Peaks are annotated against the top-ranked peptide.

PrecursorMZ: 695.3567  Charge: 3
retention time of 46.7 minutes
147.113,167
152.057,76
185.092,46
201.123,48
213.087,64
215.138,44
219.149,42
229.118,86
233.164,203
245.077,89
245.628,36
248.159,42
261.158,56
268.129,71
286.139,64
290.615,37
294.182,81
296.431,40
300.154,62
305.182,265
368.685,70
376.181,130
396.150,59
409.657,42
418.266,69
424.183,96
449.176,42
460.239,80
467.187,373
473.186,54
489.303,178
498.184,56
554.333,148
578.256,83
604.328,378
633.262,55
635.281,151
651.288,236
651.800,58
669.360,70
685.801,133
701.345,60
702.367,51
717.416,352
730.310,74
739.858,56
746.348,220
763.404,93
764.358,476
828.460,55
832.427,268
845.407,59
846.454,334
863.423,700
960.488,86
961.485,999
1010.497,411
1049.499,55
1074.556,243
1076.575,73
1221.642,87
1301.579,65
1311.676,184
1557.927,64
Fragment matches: y9 (961.485); b8 (863.423); b7 (764.358); b9 (1010.497); y6 (604.328); b4 (467.187); y7 (717.416); y8 (846.454); y3 (305.182); y10 (1074.556); b7-H2O (746.348); internal-FI-CO (233.164); y5 (489.303); y1 (147.113); internal-DE (245.077); y11 (1221.642); internal-ID (229.118); b18-H2O 2+ (960.488); y4 (418.266); internal-IDA (300.154); b3 (396.150); b8-H2O (845.407); internal-FI (261.158); y8-H2O (828.460); b6-H2O (633.262); internal-DEID (473.186); y4-NH3 2+ (201.123); internal-PS (185.092); y2 (248.159); b4-H2O (449.176)
Peptide: EEHAPSIVFIDEIDAIGTK [99%]
Modifications: none | Explained intensity: 68% | Backbone bonds with an ion: 14 of 18 | Organism: Homo sapiens | Precursor neutral mass: 2083.048 Da | Order taken from the database: E1-H3, P5-I7

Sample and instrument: The sample derives from Homo sapiens. Experimental condition: run type: fraction series; strain: Hep3B; material: cells; health: hepatocellular carcinoma; method: Q Exactive, data-dependent LC-MS/MS; fraction: fraction 2. Ions fragmented via HCD.